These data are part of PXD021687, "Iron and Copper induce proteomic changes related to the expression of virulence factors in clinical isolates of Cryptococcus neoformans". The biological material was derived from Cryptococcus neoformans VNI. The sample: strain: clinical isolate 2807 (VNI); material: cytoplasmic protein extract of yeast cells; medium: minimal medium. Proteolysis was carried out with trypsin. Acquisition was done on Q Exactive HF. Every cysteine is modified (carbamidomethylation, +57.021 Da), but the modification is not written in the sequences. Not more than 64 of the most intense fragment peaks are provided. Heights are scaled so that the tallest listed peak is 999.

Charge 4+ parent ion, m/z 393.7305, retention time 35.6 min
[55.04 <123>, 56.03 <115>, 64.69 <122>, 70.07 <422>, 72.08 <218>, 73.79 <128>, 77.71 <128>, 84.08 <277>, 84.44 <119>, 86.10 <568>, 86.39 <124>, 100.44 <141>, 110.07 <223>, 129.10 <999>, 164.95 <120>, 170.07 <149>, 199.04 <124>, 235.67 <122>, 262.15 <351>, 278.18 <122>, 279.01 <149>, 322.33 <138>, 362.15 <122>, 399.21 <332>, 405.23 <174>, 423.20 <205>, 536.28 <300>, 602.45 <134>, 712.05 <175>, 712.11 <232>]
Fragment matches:
262.15: y2
399.21: y3
405.23: y7++
423.20: b4
536.28: b5
70.07: Imm-P
72.08: Imm-V
84.08: Imm-K-NH3
86.10: Imm-L/I
110.07: Imm-H
Top candidate: DGHIIVKPTVIHSR
How sure: probable
Mods: none
Formula: C70H118N22O19
Matched intensity: 46%
Backbone bonds with an ion: 5 of 13
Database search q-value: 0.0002
Protein: Ribosomal protein L19 (CNAG_04448, J9VSC8)
Protein's organism: Cryptococcus neoformans
Stretches of unproven order: D1-I4, V6-K7, P8-I11, S13-R14